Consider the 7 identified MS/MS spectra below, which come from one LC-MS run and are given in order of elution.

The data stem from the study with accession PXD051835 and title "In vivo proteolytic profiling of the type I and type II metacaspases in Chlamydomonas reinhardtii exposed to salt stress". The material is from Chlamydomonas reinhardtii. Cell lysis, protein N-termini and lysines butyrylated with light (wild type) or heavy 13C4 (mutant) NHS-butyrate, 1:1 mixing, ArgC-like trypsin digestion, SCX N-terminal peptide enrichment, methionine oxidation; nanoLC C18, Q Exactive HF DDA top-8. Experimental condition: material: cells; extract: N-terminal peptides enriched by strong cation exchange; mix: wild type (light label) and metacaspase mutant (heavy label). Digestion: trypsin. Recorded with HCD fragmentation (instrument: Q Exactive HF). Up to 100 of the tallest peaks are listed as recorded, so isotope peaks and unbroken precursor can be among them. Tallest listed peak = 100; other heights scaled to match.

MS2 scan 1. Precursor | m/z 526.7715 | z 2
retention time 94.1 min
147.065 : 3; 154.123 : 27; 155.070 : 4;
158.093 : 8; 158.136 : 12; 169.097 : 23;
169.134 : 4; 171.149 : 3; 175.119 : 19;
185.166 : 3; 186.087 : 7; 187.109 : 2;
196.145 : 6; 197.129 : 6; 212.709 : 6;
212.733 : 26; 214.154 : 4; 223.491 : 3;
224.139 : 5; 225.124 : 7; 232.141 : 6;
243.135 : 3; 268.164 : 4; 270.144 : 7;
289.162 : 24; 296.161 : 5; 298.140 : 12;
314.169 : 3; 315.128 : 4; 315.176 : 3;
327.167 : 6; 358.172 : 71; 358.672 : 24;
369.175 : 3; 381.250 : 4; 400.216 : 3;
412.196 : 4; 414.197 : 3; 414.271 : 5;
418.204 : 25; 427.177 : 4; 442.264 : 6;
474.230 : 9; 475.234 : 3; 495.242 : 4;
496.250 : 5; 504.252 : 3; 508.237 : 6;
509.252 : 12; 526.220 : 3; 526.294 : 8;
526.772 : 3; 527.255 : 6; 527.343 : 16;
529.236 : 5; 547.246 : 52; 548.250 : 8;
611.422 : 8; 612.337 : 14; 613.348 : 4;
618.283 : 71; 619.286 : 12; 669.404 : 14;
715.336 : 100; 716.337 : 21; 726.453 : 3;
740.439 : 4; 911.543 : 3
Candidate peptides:
#1 (-17.03)-QLLPAEEGGR (99%)
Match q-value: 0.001
Taxon: Chlamydomonas reinhardtii
Interpreted peaks: y1 +R (175.119); y2 +G (232.141); y3 +G (289.162); y4 +E (418.204); y5 +E (547.246); y6 +A (618.283); y7 +P (715.336); y7++ (358.172); b2 +(-17.03)-QL (225.124); y1-NH3 (158.093); y5-H2O (529.236); a2 (197.129); precursor++ (526.772); internal PA (169.097); internal PAE (298.140); y7++ isotope (358.672); y5 isotope (548.250); y6 isotope (619.286); y7 isotope (716.337)

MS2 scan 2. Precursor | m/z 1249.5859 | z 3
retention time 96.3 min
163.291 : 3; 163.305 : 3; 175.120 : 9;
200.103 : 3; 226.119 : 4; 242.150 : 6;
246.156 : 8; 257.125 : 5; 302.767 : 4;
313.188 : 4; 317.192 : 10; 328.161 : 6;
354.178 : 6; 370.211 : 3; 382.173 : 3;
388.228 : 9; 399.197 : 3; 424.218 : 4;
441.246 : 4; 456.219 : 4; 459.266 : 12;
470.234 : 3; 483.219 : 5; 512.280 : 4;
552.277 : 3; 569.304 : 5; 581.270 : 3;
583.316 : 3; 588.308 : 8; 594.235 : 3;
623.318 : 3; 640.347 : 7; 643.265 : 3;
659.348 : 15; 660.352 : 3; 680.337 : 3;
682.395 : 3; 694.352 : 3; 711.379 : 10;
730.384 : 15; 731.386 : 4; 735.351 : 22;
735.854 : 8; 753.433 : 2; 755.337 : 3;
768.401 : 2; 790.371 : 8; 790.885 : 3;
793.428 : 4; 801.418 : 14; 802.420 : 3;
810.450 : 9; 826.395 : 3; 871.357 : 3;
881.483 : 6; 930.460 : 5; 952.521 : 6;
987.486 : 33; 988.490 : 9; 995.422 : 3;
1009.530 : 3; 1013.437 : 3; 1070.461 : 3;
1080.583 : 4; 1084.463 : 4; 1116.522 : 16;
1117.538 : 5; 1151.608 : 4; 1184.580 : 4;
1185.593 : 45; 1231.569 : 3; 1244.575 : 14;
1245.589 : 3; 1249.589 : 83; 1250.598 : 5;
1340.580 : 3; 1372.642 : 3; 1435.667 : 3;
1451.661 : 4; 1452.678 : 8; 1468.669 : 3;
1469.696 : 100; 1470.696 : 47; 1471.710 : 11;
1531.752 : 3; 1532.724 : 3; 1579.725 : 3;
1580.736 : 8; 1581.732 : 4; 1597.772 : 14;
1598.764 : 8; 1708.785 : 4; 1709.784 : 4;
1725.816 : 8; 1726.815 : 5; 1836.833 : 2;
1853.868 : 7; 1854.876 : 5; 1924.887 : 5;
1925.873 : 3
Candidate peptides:
#1 LQAQQAAVAAGAADGEAGNQAQQQPQQEGEAAAEAAAAR (99%)
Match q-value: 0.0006
Taxon: Chlamydomonas reinhardtii
Interpreted peaks: y1 +R (175.120); y2 +A (246.156); y3 +A (317.192); y4 +A (388.228); y5 +A (459.266); y6 +E (588.308); y7 +A (659.348); y8 +A (730.384); y9 +A (801.418); y10 +E (930.460); y11 +G (987.486); y12 +E (1116.522); y13 +Q (1244.575); y14 +Q (1372.642); y15 +P (1469.696); y15++ (735.351); y16 +Q (1597.772); y17 +Q (1725.816); y18 +Q (1853.868); y19 +A (1924.887); b2 +LQ (242.150); b3 +A (313.188); b4 +Q (441.246); b5 +Q (569.304); b6 +A (640.347); b7 +A (711.379); b8 +V (810.450); b9 +A (881.483); b10 +A (952.521); b11 +G (1009.530); b12 +A (1080.583); b13 +A (1151.608); y15-NH3 (1452.678); y16-H2O (1579.725); y16-H2O++ (790.371); y17-NH3 (1708.785); y18-NH3 (1836.833); b4-NH3 (424.218); b5-NH3 (552.277); b6-NH3 (623.318); b7-NH3 (694.352); b8-NH3 (793.428); b16-NH3 (1435.667); precursor+++ (1249.589); internal QA (200.103); internal QP (226.119); internal QQ (257.125); internal QAQ (328.161); internal QQP (354.178); internal QAAV (370.211); internal AQQA (399.197); internal QAQQ (456.219); internal PQQE (483.219); y7 isotope (660.352); y8 isotope (731.386); y15++ isotope (735.854); y9 isotope (802.420); y11 isotope (988.490); y13 isotope (1245.589); y15 isotope (1470.696); y15 2nd isotope (1471.710); y16 isotope (1598.764); y17-NH3 isotope (1709.784); y17 isotope (1726.815); y18 isotope (1854.876)

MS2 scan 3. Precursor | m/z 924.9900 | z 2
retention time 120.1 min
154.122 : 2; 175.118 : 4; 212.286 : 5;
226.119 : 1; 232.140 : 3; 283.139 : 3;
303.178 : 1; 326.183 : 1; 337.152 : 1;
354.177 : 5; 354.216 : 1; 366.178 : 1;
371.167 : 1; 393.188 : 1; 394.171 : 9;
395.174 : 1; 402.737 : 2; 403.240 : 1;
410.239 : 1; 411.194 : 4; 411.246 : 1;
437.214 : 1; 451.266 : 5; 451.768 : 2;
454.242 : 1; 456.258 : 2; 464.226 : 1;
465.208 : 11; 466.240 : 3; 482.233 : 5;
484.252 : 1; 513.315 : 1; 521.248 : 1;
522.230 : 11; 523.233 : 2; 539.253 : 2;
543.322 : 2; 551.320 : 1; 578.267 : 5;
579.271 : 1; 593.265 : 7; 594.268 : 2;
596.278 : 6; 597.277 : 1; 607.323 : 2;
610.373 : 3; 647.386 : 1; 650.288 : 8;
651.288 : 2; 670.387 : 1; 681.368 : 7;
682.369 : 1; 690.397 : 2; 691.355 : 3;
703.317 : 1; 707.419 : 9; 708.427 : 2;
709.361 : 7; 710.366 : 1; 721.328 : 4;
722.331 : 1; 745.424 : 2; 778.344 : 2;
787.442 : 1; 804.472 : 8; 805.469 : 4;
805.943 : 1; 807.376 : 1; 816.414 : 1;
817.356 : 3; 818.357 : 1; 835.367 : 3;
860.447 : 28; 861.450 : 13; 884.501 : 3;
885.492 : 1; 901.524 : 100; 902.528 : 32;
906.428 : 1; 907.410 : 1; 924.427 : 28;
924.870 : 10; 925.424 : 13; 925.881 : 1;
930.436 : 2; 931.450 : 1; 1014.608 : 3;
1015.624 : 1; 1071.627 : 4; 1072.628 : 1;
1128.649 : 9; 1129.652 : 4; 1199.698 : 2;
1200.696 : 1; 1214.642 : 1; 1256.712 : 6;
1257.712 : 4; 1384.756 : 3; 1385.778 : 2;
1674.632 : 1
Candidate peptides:
#1 (-17.03)-QGAPGAGAGAGGLPPPPPLAGR (99%)
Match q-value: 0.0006
Taxon: Chlamydomonas reinhardtii
Interpreted peaks: y1 +R (175.118); y2 +G (232.140); y3 +A (303.178); y5 +PL (513.315); y7 +PP (707.419); y8 +P (804.472); y9 +P (901.524); y10 +L (1014.608); y11 +G (1071.627); y12 +G (1128.649); y13 +A (1199.698); y14 +G (1256.712); y16 +GA (1384.756); b4 (337.152); b5 +G (394.171); b6 +A (465.208); b7 +G (522.230); b8 +A (593.265); b9 +G (650.288); b10 +A (721.328); b11 +G (778.344); b12 +G (835.367); y7-NH3 (690.397); y8-NH3 (787.442); y9-NH3 (884.501); b10-H2O (703.317); b12-H2O (817.356); b13-H2O (930.436); a5 (366.178); a6 (437.214); a12 (807.376); internal GAP (226.119); internal GAPG (283.139); internal PGAGA (354.177); b5 isotope (395.174); b7 isotope (523.233); b8 isotope (594.268); b9 isotope (651.288); y7 isotope (708.427); b10 isotope (722.331); y8 isotope (805.469); b12-H2O isotope (818.357); y9 isotope (902.528); y11 isotope (1072.628); y12 isotope (1129.652); y13 isotope (1200.696); y14 isotope (1257.712)

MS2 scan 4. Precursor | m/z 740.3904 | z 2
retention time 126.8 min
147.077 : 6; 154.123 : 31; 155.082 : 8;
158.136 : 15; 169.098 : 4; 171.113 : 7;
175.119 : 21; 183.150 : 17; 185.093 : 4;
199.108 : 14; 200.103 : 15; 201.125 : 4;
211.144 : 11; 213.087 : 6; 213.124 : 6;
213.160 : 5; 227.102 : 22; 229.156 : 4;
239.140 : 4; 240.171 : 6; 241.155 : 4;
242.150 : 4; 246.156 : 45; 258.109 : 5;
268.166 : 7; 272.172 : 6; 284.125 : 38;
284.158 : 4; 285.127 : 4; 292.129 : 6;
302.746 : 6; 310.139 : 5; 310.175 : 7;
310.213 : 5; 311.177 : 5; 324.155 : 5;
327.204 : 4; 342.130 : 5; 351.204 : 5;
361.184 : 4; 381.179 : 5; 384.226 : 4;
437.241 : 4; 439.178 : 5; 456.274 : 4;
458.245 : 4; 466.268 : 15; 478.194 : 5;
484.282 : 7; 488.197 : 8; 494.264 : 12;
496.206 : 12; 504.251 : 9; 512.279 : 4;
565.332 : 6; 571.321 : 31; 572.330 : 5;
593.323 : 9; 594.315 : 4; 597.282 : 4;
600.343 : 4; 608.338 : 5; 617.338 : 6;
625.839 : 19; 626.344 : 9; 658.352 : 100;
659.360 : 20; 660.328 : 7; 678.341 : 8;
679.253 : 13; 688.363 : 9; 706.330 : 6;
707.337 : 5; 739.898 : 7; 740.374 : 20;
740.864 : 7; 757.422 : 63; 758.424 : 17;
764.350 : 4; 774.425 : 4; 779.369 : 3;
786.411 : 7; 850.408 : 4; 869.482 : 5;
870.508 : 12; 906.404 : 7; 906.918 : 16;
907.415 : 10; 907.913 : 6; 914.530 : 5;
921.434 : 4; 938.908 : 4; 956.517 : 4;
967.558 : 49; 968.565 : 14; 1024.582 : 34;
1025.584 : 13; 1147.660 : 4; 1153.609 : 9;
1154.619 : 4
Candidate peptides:
#1 QTPEGPIVSPLDAR (99%)
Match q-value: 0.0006
Taxon: Chlamydomonas reinhardtii
Interpreted peaks: y1 +R (175.119); y2 +A (246.156); y3 +D (361.184); y5 +PL (571.321); y6 +S (658.352); y7 +V (757.422); y8 +I (870.508); y9 +P (967.558); y9++ (484.282); y10 +G (1024.582); y12++ +PE (625.839); b2-NH3 (213.087); b3-NH3 (310.139); b4-NH3 (439.178); b5-NH3 (496.206); internal GP (155.082); internal TP-CO (171.113); internal PI-CO (183.150); internal SP (185.093); internal TP (199.108); internal PI (211.144); internal IV (213.160); internal PE (227.102); internal GPI (268.166); internal PEG (284.125); internal PIV (310.213); internal PEGP (381.179); internal PEGPI (494.264); internal PEG isotope (285.127); y5 isotope (572.330); y12++ isotope (626.344); y6 isotope (659.360); y7 isotope (758.424); y9 isotope (968.565); y10 isotope (1025.584)

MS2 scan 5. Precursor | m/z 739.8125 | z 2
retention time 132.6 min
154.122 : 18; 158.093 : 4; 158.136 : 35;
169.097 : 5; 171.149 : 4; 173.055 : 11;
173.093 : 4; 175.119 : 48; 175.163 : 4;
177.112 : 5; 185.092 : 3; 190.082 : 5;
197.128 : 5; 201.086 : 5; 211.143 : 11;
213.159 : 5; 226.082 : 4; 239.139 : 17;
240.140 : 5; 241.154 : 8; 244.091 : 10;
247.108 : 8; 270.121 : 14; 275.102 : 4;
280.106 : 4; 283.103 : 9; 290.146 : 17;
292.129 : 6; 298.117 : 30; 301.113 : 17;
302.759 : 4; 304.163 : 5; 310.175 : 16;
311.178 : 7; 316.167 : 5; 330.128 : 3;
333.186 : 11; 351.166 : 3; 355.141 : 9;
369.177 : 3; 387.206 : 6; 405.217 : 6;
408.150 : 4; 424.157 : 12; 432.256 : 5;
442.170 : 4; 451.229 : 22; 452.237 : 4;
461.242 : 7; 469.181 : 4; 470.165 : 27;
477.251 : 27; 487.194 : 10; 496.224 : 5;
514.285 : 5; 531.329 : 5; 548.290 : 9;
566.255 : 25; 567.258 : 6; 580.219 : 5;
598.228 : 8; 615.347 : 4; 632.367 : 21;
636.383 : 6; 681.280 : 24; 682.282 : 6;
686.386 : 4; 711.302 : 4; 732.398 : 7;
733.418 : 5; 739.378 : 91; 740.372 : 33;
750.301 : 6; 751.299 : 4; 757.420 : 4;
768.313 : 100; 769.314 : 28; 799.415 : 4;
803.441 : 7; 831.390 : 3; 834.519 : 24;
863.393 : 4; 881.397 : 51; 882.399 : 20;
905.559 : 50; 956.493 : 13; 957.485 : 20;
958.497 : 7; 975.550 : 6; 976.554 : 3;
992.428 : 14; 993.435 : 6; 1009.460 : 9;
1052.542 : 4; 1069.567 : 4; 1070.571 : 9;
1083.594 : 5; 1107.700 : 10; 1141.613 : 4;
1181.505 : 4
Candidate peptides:
#1 (-17.03)-QWGDQLSDDFER (99%)
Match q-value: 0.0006
Taxon: Chlamydomonas reinhardtii
Interpreted peaks: y1 +R (175.119); y2 +E (304.163); y3 +F (451.229); y4 +D (566.255); y5 +D (681.280); y6 +S (768.313); y7 +L (881.397); y8 +Q (1009.460); y10 +GD (1181.505); b2 +(-17.03)-QW (298.117); b3 +G (355.141); b4 +D (470.165); b5 +Q (598.228); b6 +L (711.302); y1-NH3 (158.093); y6-H2O (750.301); y7-H2O (863.393); y8-NH3 (992.428); y8-H2O++ (496.224); b2-H2O (280.106); b5-H2O (580.219); a2 (270.121); a4 (442.170); internal GD (173.055); internal DQ (244.091); internal GDQ (301.113); internal WGDQ (487.194); y4 isotope (567.258); y5 isotope (682.282); y6-H2O isotope (751.299); y6 isotope (769.314); y7 isotope (882.399); y8-NH3 isotope (993.435)

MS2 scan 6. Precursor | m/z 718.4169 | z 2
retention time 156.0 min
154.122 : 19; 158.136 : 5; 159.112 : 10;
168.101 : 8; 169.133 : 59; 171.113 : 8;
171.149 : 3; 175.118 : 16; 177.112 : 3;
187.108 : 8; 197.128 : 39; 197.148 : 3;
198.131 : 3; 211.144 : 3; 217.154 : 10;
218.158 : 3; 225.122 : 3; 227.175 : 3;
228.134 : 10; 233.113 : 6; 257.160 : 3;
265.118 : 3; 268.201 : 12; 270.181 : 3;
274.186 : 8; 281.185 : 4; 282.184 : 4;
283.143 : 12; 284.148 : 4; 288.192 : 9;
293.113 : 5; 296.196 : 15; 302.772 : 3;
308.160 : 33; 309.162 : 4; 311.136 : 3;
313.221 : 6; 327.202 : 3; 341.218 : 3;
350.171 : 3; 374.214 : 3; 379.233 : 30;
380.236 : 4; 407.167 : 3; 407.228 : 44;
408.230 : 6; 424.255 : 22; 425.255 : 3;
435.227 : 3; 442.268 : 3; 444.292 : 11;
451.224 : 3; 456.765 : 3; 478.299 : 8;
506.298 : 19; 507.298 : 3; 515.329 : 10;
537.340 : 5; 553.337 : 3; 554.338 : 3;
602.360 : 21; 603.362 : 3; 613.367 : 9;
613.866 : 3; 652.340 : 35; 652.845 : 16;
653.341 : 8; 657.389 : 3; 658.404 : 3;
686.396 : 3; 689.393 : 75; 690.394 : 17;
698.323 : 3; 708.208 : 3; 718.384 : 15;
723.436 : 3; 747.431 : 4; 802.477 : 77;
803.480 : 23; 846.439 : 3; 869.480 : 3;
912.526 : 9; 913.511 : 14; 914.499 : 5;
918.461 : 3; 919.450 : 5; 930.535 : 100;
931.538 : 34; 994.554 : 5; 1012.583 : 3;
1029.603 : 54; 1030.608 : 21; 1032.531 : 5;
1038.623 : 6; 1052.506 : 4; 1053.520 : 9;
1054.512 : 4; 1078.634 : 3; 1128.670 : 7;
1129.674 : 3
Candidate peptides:
#1 (-17.03)-QVPVVQLSSAGIVR (99%)
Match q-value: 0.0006
Taxon: Chlamydomonas reinhardtii
Interpreted peaks: y1 +R (175.118); y2 +V (274.186); y4 +GI (444.292); y5 +A (515.329); y6 +S (602.360); y7 +S (689.393); y8 +L (802.477); y9 +Q (930.535); y10 +V (1029.603); y11 +V (1128.670); y12++ +P (613.367); b3 +(-17.03)-QVP (308.160); b4 +V (407.228); b5 +V (506.298); b7 +QL (747.431); y2-NH3 (257.160); y9-H2O (912.526); y9-NH3 (913.511); y9-H2O++ (456.765); y10-NH3 (1012.583); b11-NH3 (1032.531); a4 (379.233); a5 (478.299); internal VP-CO (169.133); internal GI (171.113); internal VP (197.128); internal VQ (228.134); internal GIV (270.181); internal VPV (296.196); internal VVQ (327.202); internal VQL (341.218); internal PVVQ (424.255); internal PVVQL (537.340); internal VP isotope (198.131); b3 isotope (309.162); a4 isotope (380.236); b4 isotope (408.230); internal PVVQ isotope (425.255); b5 isotope (507.298); y6 isotope (603.362); y12++ isotope (613.866); y7 isotope (690.394); y8 isotope (803.480); y9 isotope (931.538); y10 isotope (1030.608); y11 isotope (1129.674)

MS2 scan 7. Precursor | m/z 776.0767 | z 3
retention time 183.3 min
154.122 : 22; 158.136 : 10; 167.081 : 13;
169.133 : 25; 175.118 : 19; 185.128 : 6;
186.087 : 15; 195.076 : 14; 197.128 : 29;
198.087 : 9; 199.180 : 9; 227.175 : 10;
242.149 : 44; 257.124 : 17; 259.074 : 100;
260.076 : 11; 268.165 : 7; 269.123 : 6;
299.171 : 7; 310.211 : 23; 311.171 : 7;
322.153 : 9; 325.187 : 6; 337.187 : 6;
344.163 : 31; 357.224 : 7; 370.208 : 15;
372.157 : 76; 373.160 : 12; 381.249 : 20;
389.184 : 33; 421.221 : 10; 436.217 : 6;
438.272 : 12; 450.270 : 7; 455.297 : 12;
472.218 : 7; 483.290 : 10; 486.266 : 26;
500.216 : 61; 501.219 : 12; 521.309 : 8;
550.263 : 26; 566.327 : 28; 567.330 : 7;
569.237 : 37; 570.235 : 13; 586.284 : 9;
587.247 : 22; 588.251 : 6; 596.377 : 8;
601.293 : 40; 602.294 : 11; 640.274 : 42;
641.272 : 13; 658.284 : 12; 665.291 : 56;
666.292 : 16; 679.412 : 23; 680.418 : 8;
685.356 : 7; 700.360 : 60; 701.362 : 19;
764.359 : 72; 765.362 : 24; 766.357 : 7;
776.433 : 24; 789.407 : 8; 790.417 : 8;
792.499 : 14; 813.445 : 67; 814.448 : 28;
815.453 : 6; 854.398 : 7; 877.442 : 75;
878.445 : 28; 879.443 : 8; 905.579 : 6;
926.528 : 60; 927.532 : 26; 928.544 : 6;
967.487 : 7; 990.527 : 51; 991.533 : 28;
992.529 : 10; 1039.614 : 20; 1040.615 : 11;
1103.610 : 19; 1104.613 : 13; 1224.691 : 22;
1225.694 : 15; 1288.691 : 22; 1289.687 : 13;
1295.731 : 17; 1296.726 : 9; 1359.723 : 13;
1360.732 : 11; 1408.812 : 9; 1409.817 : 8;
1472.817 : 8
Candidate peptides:
#1 (-17.03)-QM(+15.99)LQSAPVLAGQLLLVDEVM(+15.99)R (99%)
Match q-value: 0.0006
Taxon: Chlamydomonas reinhardtii
Interpreted peaks: y1 +R (175.118); y2 +M(+15.99) (322.153); y3 +V (421.221); y4 +E (550.263); y5 +D (665.291); y6 +V (764.359); y7 +L (877.442); y8 +L (990.527); y9 +L (1103.610); y11 +GQ (1288.691); y12 +A (1359.723); y13 +L (1472.817); b2 +(-17.03)-QM(+15.99) (259.074); b3 +L (372.157); b4 +Q (500.216); b5 +S (587.247); b6 +A (658.284); b8 +PV (854.398); b9 +L (967.487); y3-CH4SO (357.224); y4-CH4SO (486.266); y5-CH4SO (601.293); y6-CH4SO (700.360); y7-CH4SO (813.445); y8-CH4SO (926.528); y9-CH4SO (1039.614); y11-CH4SO (1224.691); y12-CH4SO (1295.731); y13-CH4SO (1408.812); b2-CH4SO (195.076); b4-CH4SO (436.217); b5-H2O (569.237); b6-H2O (640.274); a3 (344.163); a4 (472.218); internal PV-CO (169.133); internal LA (185.128); internal GQ (186.087); internal PV (197.128); internal LL-CO (199.180); internal LL (227.175); internal LQ (242.149); internal AGQ (257.124); internal APV (268.165); internal GQL (299.171); internal PVL (310.211); internal LAGQ (370.208); internal APVL (381.249); internal M(+15.99)LQ (389.184); internal PVLAG (438.272); internal PVLAGQ (566.327); b2 isotope (260.076); b3 isotope (373.160); b4 isotope (501.219); internal PVLAGQ isotope (567.330); b5 isotope (588.251); y5-CH4SO isotope (602.294); b6-H2O isotope (641.272); y5 isotope (666.292); y6-CH4SO isotope (701.362); y6 isotope (765.362); y7-CH4SO isotope (814.448); y7-CH4SO 2nd isotope (815.453); y7 isotope (878.445); y7 2nd isotope (879.443); y8-CH4SO isotope (927.532); y8 isotope (991.533); y8 2nd isotope (992.529); y9-CH4SO isotope (1040.615); y9 isotope (1104.613); y11-CH4SO isotope (1225.694); y11 isotope (1289.687); y12-CH4SO isotope (1296.726); y12 isotope (1360.732); y13-CH4SO isotope (1409.817)